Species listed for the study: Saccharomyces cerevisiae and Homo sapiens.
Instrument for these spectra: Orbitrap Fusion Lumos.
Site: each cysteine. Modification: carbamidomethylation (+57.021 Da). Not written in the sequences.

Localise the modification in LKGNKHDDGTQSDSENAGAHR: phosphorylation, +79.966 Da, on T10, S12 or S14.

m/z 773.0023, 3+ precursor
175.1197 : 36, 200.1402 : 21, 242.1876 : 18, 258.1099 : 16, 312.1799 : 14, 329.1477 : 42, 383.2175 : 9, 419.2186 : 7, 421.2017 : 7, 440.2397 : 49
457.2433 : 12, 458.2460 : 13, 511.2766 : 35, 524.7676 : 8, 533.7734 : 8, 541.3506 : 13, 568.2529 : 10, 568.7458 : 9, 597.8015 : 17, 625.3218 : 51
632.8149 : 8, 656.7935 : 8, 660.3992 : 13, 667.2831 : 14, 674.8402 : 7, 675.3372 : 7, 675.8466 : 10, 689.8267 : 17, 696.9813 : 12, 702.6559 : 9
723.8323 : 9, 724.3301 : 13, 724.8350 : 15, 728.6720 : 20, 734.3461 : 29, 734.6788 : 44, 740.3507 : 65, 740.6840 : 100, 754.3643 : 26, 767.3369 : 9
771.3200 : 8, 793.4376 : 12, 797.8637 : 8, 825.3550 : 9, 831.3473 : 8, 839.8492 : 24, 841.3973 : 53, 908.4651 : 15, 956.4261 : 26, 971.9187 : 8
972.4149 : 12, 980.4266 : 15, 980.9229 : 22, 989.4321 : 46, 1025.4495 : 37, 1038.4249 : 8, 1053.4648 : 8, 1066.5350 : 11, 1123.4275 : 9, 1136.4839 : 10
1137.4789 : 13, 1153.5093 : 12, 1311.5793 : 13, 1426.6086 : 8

Site: S12. Peptide: LKGNKHDDGTQS[Phospho]DSENAGAHR. On the basis of b(11)++ at 597.8015, b(10) at 1066.5350 and y(10) at 1123.4275, the site that fits is S12, not T10. On the basis of y(8)++ at 421.2017, y(8) at 841.3973 and y(9) at 956.4261, the site that fits is S12, not S14.

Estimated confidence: very strong
Peaks accounted for: y(1) at 175.1197, b(2) at 242.1876, y(2) at 312.1799, y(3) at 383.2175, y(8)++ at 421.2017, y(4) at 440.2397, y(5) at 511.2766, b(10)-H2O++ at 524.7676, b(10)++ at 533.7734, b(5) at 541.3506, b(11)++ at 597.8015, y(6) at 625.3218, b(6)-H2O at 660.3992, b(13)-H3PO4++ at 689.8267, parent-H3PO4+++ at 740.3507, parent-H3PO4+++ isotope at 740.6840, y(7) at 754.3643, parent-NH3+++ at 767.3369, y(15)-H3PO4++ at 771.3200, b(7) at 793.4376, b(15)-H3PO4++ at 797.8637, y(16)-H3PO4++ at 839.8492, y(8) at 841.3973, b(8) at 908.4651, y(9) at 956.4261, y(19)-H3PO4++ at 989.4321, y(10)-H3PO4 at 1025.4495, y(19)++ at 1038.4249, b(10) at 1066.5350, y(10) at 1123.4275, y(11)-H3PO4 at 1153.5093, y(13)-H3PO4 at 1311.5793, y(14)-H3PO4 at 1426.6086